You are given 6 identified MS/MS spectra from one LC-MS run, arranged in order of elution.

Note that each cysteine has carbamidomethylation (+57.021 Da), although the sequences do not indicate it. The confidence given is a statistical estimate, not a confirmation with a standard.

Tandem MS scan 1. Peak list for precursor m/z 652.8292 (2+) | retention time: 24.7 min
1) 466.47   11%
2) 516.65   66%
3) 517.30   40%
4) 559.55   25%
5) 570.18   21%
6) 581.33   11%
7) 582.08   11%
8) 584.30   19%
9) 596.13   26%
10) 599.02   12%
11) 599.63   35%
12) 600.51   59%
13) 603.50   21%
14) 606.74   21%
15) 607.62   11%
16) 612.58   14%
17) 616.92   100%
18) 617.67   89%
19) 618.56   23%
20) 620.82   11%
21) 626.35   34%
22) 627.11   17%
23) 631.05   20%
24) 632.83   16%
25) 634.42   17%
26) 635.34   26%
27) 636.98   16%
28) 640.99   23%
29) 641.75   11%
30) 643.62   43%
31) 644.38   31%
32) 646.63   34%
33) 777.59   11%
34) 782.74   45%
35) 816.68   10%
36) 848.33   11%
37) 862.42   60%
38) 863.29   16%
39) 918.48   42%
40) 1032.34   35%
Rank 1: GSEIGDYVVTHK - 0.90
Modified residues: none
Formula: C57H89N15O20
Monoisotopic mass: 1303.6408 Da
Matched intensity: 13%
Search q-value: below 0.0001
Explained peaks:
mz,ion
918.48,y8
516.65,y9++
643.62,precursor-H2O++

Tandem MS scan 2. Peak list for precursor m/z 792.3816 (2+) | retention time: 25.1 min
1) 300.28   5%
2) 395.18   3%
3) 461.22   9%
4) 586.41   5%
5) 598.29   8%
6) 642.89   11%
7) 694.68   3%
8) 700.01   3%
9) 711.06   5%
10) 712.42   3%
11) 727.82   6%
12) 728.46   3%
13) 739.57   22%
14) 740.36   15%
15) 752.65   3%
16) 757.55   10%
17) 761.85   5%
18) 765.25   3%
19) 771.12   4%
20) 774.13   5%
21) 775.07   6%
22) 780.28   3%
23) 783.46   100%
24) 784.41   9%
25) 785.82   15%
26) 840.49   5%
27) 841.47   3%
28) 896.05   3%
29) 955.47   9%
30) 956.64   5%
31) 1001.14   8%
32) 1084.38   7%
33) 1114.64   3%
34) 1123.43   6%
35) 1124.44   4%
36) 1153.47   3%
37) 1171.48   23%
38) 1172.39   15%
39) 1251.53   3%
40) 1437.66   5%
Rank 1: EGLISEDELHQGEK - 0.99
Modified residues: none
Formula: C66H106N18O27
Monoisotopic mass: 1582.7475 Da
Matched intensity: 63%
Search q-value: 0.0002
Explained peaks:
mz,ion
461.22,y4
598.29,y5
840.49,y7
955.47,y8
1084.38,y9
1171.48,y10
586.41,y10++
642.89,y11++
727.82,y13++
300.28,b3
1123.43,b10
1251.53,b11
1153.47,y10-H2O
395.18,b4-H2O
783.46,precursor-H2O++
841.47,y7 iso1
956.64,y8 iso1
1124.44,b10 iso1
1172.39,y10 iso1

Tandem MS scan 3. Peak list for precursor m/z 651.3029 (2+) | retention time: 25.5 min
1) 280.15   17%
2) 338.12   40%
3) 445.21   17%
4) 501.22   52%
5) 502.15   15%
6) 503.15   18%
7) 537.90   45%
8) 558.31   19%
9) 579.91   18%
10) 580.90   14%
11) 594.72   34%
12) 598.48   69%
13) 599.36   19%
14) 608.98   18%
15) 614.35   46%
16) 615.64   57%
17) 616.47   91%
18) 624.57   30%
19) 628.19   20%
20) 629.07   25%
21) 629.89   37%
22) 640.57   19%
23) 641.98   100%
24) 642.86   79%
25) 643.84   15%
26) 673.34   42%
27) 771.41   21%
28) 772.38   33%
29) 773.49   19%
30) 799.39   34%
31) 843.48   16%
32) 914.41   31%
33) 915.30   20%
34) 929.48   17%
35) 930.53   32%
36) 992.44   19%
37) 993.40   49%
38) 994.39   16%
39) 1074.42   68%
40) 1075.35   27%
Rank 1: INCDGQLYYR - 0.99
Modified residues: only the fixed ones
Formula: C56H84N16O18S
Monoisotopic mass: 1300.5870 Da
Matched intensity: 39%
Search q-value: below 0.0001
Explained peaks:
mz,ion
338.12,y2
501.22,y3
614.35,y4
799.39,y6
914.41,y7
1074.42,y8
537.90,y8++
594.72,y9++
503.15,b4
641.98,precursor-H2O++
502.15,y3 iso1
915.30,y7 iso1
1075.35,y8 iso1

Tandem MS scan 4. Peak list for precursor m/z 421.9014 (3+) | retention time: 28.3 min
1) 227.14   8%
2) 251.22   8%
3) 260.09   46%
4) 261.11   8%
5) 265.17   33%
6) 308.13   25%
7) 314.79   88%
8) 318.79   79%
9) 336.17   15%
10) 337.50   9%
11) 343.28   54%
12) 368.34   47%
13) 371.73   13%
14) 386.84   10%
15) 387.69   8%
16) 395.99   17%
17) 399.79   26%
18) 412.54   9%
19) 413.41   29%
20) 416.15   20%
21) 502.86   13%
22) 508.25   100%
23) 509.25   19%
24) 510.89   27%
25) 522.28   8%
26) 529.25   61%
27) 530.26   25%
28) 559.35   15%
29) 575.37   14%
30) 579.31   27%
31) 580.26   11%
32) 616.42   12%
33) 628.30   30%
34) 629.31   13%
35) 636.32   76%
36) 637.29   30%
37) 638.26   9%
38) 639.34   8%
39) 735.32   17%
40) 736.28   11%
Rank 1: RCVLVGGFDIK - 0.99
Modified residues: only the fixed ones
Formula: C56H94N16O15S
Monoisotopic mass: 1262.6805 Da
Matched intensity: 65%
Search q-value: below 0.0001
Explained peaks:
mz,ion
260.09,y2
522.28,y4
579.31,y5
636.32,y6
318.79,y6++
735.32,y7
368.34,y7++
416.15,b3
529.25,b4
265.17,b4++
628.30,b5
314.79,b5++
343.28,b6++
371.73,b7++
502.86,b9++
559.35,b10++
530.26,b4 iso1
580.26,y5 iso1
629.31,b5 iso1
637.29,y6 iso1

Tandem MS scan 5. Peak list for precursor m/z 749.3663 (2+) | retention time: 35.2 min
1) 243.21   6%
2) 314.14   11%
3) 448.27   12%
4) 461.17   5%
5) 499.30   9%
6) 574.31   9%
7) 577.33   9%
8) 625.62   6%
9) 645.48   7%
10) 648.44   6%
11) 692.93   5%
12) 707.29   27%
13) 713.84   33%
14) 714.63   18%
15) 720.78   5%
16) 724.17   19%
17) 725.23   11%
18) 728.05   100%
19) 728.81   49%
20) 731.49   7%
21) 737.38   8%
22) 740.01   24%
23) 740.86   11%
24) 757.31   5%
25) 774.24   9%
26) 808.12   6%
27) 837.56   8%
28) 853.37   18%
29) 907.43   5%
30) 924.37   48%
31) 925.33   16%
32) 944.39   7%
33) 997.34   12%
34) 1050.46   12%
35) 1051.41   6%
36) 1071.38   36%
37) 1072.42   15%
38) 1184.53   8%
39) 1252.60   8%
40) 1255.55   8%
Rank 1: LEALFAEFESDAR - 0.99
Modified residues: none
Formula: C67H100N16O23
Monoisotopic mass: 1496.7147 Da
Matched intensity: 50%
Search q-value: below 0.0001
Explained peaks:
mz,ion
448.27,y4
577.33,y5
724.17,y6
853.37,y7
924.37,y8
1071.38,y9
1184.53,y10
1255.55,y11
692.93,y12++
243.21,b2
314.14,b3
574.31,b5
645.48,b6
774.24,b7
1050.46,b9
1252.60,b11
707.29,y6-NH3
907.43,y8-NH3
757.31,b7-NH3
725.23,y6 iso1
925.33,y8 iso1
1051.41,b9 iso1
1072.42,y9 iso1

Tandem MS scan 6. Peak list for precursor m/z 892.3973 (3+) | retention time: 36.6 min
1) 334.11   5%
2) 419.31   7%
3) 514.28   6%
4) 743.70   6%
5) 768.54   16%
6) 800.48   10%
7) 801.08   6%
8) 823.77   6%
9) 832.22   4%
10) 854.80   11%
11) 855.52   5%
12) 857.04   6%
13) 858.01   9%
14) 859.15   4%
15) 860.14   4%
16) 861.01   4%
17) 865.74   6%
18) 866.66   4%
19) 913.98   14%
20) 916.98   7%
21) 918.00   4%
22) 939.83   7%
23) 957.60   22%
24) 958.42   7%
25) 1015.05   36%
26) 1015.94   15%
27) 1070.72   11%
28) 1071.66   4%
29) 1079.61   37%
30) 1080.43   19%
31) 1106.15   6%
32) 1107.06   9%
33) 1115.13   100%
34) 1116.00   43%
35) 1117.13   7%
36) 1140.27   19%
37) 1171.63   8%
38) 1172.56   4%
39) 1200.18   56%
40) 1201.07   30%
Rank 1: LYGIAEDSYQGDDEMFDLVHAMR - 0.90
Modified residues: none
Formula: C116H171N29O40S2
Monoisotopic mass: 2674.1680 Da
Matched intensity: 60%
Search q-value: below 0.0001
Explained peaks:
mz,ion
514.28,y4
768.54,y13++
913.98,y15++
957.60,y16++
1015.05,y17++
1079.61,y18++
1115.13,y19++
743.70,y19+++
1171.63,y20++
1200.18,y21++
800.48,y21+++
854.80,y22+++
334.11,b3
1070.72,y18-H2O++
1106.15,y19-H2O++
419.31,a4

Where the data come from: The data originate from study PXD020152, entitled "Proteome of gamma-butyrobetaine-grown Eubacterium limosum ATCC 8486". The analysed material came from Eubacterium limosum. Sample details: strain: ATCC 8486; genome: CP019962.1; material: cells; treatment: gamma-butyrobetaine as growth substrate; dose: 50 mM; medium: defined anaerobic low salt medium. Proteins were proteolysed with trypsin. Instrument used: Orbitrap Fusion. Fragment tolerance: 0.5 m/z.